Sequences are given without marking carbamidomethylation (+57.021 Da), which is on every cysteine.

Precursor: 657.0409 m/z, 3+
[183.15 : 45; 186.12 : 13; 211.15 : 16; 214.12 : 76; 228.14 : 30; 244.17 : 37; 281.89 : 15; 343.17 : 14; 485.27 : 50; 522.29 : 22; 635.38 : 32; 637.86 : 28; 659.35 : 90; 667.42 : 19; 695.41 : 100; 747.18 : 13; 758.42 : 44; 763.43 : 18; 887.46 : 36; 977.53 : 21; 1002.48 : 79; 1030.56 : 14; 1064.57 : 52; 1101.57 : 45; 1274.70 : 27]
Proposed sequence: KENLPIPLSDVQIFLDK 90%
Molecular formula: C91H149N21O27
Precursor mass error: +3.9 ppm
Explained intensity: 49%
Cleavages seen: 7 of 16
Neutral mass: 1968.101 Da
Stretches of unproven order: K1-L4, P5-I6, P7-L8, D10-V11, F14-K17
Fragment assignments: 183.15 [internal-LP-CO], 211.15 [internal-LP], 228.14 [internal-NL], 485.27 [b4], 522.29 [y4], 635.38 [y5], 637.86 [y11++], 667.42 [a6], 695.41 [b6], 763.43 [y6], 977.53 [y8], 1064.57 [y9], 1274.70 [y11]
Looks chimeric with: VNVDEVGGEALGR, 2+, precursor 657.84. Ions: 214.12 [b2], 659.35 [y7], 758.42 [y8], 887.46 [y9], 1002.48 [y10]

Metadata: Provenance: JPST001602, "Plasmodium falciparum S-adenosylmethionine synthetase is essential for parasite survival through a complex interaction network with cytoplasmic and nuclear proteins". Conditions of this sample: organism: Plasmodium falciparum; strain: NF54; extract: streptavidin pull-down of biotinylated proteins; method: nanoLC-MS/MS Orbitrap Exploris 480 DDA positive mode. Protein digestion was performed with trypsin. The method of fragmentation was HCD.